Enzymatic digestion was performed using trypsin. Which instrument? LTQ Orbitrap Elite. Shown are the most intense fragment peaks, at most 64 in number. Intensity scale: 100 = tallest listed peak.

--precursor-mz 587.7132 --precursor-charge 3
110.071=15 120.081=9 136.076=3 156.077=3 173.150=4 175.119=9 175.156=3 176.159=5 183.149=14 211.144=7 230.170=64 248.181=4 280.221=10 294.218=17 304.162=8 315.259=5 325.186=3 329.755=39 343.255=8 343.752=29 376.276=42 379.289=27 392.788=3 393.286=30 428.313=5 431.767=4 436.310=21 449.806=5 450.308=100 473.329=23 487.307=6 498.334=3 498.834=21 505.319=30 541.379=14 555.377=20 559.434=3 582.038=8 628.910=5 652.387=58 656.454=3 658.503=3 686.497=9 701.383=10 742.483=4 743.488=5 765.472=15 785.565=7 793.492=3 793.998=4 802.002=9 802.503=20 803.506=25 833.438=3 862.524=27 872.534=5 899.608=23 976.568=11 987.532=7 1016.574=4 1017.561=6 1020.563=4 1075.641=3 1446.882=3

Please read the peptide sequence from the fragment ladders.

From precursor m/z 587.7132 and charge 3+, the neutral mass comes to 1760.118 Da.

y series, reading in from the C-terminus, initial value water plus a proton (19.018):
y1 376.276: +357.258 = K(+229.16)
y2 505.319: +129.043 = E
y3 652.387: +147.068 = F
y4 765.472: +113.085 = L/I
y5 862.524: +97.052 = P
y6 976.568: +114.044 = N
y7 1075.641: +99.073 = V
Remainder from the last y ion to MH+: 685.48 = a gap that fits K(+229.16) + V, after taking off the terminal +229.16 (order open)

b fragments, read from the N-terminus, starting with one proton (1.007):
b2 686.497: +685.490 = a gap that fits K(+229.16) + V, after taking off the terminal +229.16 (order open)
b3 785.565: +99.068 = V
b4 899.608: +114.043 = N

Partial sequence: {685.490}VNPLFEK(+229.16). Mass does not tell L from I, so L stands for either.

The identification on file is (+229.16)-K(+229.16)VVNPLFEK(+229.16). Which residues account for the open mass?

(+229.16)-K(+229.16)V accounts for the 685.490 gap (calc. 685.489).
Whole peptide: calculated 1760.117 Da, measured 1760.118.

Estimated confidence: 0.99
Explained peaks: 120.081: imm. F | 183.149: PL-CO internal | 211.144: PL internal | 230.170: tag ion | 294.218: b1++ | 325.186: NPL internal | 343.752: b2++ | 376.276: y1+ | 393.286: b3++ | 431.767: y5++ | 450.308: b4++ | 487.307: y2-H2O+ | 498.834: b5++ | 505.319: y2+ | 555.377: b6++ | 559.434: a1+ | 582.038: precursor-NH3+++ | 628.910: b7++ | 652.387: y3+ | 658.503: a2+ | 686.497: b2+ | 765.472: y4+ | 785.565: b3+ | 862.524: y5+ | 899.608: b4+ | 976.568: y6+ | 1075.641: y7+